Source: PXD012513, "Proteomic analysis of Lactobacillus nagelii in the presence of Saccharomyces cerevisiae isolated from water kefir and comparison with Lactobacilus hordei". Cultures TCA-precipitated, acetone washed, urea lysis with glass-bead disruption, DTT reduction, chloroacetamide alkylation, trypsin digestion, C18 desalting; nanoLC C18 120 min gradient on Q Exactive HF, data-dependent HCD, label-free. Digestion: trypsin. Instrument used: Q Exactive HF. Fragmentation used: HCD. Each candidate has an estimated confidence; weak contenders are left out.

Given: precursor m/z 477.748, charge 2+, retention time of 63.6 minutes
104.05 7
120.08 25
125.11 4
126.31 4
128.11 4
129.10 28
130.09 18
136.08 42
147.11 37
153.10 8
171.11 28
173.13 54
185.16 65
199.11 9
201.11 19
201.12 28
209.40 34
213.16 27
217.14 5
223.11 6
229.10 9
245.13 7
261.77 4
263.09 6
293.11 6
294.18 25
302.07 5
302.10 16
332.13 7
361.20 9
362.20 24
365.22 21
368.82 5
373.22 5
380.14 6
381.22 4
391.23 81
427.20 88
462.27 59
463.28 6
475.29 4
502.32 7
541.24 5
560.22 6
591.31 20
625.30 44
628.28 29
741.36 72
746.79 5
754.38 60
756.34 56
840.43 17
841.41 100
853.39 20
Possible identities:
* LSYEAPFK - almost certain, 99%
Calculated mass: 953.4858 Da
Cleavages seen: 7 of 7
Explained peaks: {"y1": 147.11, "y2": 294.18, "y3": 391.23, "y4": 462.27, "y5": 591.31, "y6": 754.38, "y7": 841.41, "b2": 201.12, "y1-H2O": 129.10, "y1-NH3": 130.09, "y3-H2O": 373.22, "a2": 173.13, "int. PF-CO": 217.14, "int. PF": 245.13, "int. YE": 293.11, "int. SYE": 380.14, "F immonium": 120.08, "Y immonium": 136.08}
Likely interfering peptide: TPMMEAFK, charge 2, m/z 477.72; its peaks: b2 199.11, y3 365.22, y5 625.30, y6 756.34, y7 853.39